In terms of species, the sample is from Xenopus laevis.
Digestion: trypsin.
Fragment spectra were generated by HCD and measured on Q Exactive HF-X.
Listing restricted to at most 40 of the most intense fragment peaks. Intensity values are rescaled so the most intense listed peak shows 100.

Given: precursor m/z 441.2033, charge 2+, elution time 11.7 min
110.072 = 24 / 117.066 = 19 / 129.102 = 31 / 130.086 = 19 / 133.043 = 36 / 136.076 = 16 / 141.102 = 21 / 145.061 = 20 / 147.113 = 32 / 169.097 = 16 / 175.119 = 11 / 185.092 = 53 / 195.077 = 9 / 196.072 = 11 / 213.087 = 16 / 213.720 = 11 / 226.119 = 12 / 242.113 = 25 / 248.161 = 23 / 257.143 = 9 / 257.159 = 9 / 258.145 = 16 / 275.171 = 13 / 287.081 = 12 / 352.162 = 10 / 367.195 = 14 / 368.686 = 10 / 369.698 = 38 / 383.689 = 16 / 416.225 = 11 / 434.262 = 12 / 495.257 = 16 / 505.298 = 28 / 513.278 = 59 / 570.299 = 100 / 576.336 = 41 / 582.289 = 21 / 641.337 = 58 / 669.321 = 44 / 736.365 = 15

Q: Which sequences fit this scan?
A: DPSSGYQK (confidence 99%)

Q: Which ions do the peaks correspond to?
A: 129.102 = y1-H2O, 130.086 = y1-NH3, 136.076 = imm(Y), 147.113 = y1, 185.092 = a2, 195.077 = b2-H2O, 213.087 = b2, 257.159 = y2-H2O, 258.145 = y2-NH3, 275.171 = y2, 383.689 = y7^2, 495.257 = y4, 582.289 = y5, 669.321 = y6
Probable second peptide in the scan: SGPAGPSGPR (2+), giving 145.061 = b2, 175.119 = y1, 242.113 = b3, 416.225 = y4, 513.278 = y5, 570.299 = y6, 641.337 = y7